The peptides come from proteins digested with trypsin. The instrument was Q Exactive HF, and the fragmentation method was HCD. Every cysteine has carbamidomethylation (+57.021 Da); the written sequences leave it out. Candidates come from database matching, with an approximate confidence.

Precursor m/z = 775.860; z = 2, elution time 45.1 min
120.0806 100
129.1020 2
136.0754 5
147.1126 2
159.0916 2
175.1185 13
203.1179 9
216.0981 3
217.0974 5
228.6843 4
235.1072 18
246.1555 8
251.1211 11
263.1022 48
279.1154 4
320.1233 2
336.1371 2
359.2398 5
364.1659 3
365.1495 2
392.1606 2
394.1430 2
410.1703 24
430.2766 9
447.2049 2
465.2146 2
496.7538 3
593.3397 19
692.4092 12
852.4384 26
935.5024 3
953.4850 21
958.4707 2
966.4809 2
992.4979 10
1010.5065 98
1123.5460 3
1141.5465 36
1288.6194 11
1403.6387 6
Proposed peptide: FDFMGTCVYALAR
Match confidence: 99%
Elemental formula: C70H103N17O19S2
Monoisotopic mass: 1549.7058 Da
Share of listed intensity explained: 92%
Bonds covered: 12 of 12
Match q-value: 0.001
Measured neutral mass: 1549.705 Da
Residues the ladder does not order: none
Fragment ions: y1 = 175.12 | y2 = 246.16 | y3 = 359.24 | y4 = 430.28 | y5 = 593.34 | y6 = 692.41 | y7 = 852.44 | y8 = 953.49 | y9 = 1010.51 | y10 = 1141.55 | y11 = 1288.62 | y12 = 1403.64 | b2 = 263.10 | b3 = 410.17 | y9-H2O = 992.50 | y9-H2O 2+ = 496.75 | y10-H2O = 1123.55 | b3-H2O = 392.16 | a2 = 235.11 | int(FM-CO) = 251.12 | int(FM) = 279.12 | int(FMG) = 336.14 | int(DFM) = 394.14 | imm(F) = 120.08 | imm(Y) = 136.08